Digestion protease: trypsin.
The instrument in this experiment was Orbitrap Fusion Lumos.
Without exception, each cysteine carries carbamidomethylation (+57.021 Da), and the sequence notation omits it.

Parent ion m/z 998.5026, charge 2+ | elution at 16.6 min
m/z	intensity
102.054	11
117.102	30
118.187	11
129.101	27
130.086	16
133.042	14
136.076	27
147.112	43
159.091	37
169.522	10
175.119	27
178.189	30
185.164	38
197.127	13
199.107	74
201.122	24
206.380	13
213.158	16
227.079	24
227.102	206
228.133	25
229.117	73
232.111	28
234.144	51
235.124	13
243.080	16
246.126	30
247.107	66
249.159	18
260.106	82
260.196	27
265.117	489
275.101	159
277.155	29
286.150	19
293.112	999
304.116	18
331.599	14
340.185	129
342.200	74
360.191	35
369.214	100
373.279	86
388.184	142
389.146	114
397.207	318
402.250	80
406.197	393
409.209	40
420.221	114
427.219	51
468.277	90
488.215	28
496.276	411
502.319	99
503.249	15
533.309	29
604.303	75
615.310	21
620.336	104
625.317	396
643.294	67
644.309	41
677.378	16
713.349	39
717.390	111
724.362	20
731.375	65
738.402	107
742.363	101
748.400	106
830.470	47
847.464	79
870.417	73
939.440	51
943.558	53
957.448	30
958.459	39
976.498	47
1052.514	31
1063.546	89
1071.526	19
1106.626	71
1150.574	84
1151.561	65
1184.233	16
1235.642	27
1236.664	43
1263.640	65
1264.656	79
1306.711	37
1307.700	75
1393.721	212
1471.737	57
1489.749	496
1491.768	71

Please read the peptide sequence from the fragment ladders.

The uncharged mass of the precursor at m/z 998.5026 (2+) is 1994.991 Da.

y ladder, starting at 19.018 for water plus a proton, read from the C-terminus:
y1 147.112: +128.094 = K
y2 234.144: +87.032 = S
y3 420.221: +186.077 = W
y4 533.309: +113.088 = L/I
y5 620.336: +87.027 = S
y6 748.400: +128.064 = Q
y7 847.464: +99.064 = V
y8 976.498: +129.034 = E
y9 1063.546: +87.048 = S
y10 1150.574: +87.028 = S
y11 1263.640: +113.066 = L/I
y13 1489.749: +226.109 = a mass that would fit E + P
Gap between the last y ion and the whole peptide (MH+): 506.25 = a stretch that the mass alone does not identify

Reading from the N-terminal end, the b series starts at a proton (1.007):
b2 293.112: +292.105 = a mass that would fit E + Y
b3 406.197: +113.085 = L/I
b5 604.303: +198.106 = a mass that would fit P + T

Between the cleavages of b 406.197 and y 1489.749, by the precursor mass: 101.06 = T
Between the cleavages of b 604.303 and y 1489.749, by the precursor mass: 97.05 = P
Between the cleavages of b 604.303 and y 1263.640, by the precursor mass: 129.06 = E

Partial sequence: [gap 292.105]LTPELSSEVQSLWSK. I and L are not distinguished.

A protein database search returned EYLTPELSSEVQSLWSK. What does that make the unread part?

The gap of 292.105 is EY, calculated 292.106.
Whole peptide: calculated 1994.984 Da, measured 1994.991.

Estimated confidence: confident, 99%
Fragment ions: {"a1": 102.054, "y1-H2O": 129.101, "y1-NH3": 130.086, "Imm-Y": 136.076, "y1": 147.112, "Imm-W": 159.091, "internal TP": 199.107, "internal LS": 201.122, "internal PE": 227.102, "internal VQ": 228.133, "internal EV": 229.117, "y2": 234.144, "internal YL-CO": 249.159, "a2": 265.117, "b2-H2O": 275.101, "internal YL": 277.155, "b2": 293.112, "internal SSE": 304.116, "internal PEL": 340.185, "b3-H2O": 388.184, "b3": 406.197, "y3": 420.221, "internal PELS": 427.219, "y4": 533.309, "b5": 604.303, "y5": 620.336, "internal PELSSE": 643.294, "y6-NH3": 731.375, "y6": 748.400, "y7": 847.464, "y8": 976.498, "y9": 1063.546, "y10": 1150.574, "y11": 1263.640, "y13-H2O": 1471.737, "y13": 1489.749}